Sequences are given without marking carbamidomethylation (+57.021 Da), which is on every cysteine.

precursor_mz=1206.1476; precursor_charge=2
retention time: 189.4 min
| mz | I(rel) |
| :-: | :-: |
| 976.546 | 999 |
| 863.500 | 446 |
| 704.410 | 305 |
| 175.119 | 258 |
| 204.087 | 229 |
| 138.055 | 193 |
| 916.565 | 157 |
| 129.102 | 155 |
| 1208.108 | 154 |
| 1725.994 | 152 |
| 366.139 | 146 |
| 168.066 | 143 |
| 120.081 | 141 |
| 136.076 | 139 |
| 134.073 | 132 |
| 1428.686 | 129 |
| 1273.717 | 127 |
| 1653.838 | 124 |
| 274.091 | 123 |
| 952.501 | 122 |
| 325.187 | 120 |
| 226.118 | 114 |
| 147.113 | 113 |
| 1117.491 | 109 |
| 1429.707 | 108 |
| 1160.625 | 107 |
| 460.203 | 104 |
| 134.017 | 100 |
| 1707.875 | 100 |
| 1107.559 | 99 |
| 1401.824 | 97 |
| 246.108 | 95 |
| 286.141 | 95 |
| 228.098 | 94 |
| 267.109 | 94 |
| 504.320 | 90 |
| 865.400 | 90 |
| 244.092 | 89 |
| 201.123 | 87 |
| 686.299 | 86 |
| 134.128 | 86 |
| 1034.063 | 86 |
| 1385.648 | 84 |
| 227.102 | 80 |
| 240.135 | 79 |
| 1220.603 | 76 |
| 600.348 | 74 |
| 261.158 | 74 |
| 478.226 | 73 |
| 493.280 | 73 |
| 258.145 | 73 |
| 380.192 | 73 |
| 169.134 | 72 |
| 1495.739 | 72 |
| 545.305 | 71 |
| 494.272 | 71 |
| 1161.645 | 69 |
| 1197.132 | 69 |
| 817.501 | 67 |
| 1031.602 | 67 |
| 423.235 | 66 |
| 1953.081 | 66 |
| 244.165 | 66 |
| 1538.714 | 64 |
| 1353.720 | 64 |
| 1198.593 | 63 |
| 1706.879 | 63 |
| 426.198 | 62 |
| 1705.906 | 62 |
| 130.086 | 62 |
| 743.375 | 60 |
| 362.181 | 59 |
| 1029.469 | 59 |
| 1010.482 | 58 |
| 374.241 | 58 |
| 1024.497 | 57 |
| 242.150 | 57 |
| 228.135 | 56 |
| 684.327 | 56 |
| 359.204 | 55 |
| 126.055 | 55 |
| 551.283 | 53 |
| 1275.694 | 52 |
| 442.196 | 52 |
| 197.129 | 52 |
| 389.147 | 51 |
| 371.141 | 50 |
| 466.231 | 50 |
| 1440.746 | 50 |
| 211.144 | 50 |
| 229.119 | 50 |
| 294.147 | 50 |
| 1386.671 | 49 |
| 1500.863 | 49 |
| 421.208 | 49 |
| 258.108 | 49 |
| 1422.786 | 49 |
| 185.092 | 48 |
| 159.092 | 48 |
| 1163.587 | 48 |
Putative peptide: SSAVDPEPQVKLEDVLPLAFTR
Certainty: 99%
Formula: C108H175N27O35 | Mass error: +2.6 ppm | Bonds covered: 15 of 21 | Protein match: Heterochromatin protein 1-binding protein 3 (HP1BP3, Q5SSJ5) | Order not fixed by the main ion series: S1-A3, P6-E7, P8-Q9, P17-L18, F20-T21
Annotated peaks: imm(F) = 120.081, y(1) = 175.119, b(3)-H2O = 228.098, int SAV-H2O = 240.135, b(3) = 246.108, int SAV = 258.145, int AVD = 286.141, int PQV = 325.187, y(3) = 423.235, b(5)-H2O = 442.196, b(5) = 460.203, y(4) = 494.272, int PEPQV = 551.283, b(7) = 686.299, y(6) = 704.410, y(7) = 817.501, y(15)++ = 863.500, y(8) = 916.565, y(17)++ = 976.546, b(10) = 1010.482, y(9) = 1031.602, y(18)++ = 1034.063, y(10) = 1160.625, precursor-H2O++ = 1197.132, y(11) = 1273.717, y(12) = 1401.824, b(14) = 1495.739, y(13) = 1500.863, b(16) = 1707.875, y(15) = 1725.994

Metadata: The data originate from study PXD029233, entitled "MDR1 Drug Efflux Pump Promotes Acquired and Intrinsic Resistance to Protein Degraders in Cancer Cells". The biological source of the sample is Homo sapiens. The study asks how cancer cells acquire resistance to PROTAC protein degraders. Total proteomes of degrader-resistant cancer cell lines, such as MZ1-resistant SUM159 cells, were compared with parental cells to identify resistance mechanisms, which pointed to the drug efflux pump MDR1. Sample conditions: strain: SUM159; material: cancer cells; resistance: MZ1-resistant; extract: total proteome. Protein digestion was performed with trypsin. Fragment ions were generated by HCD.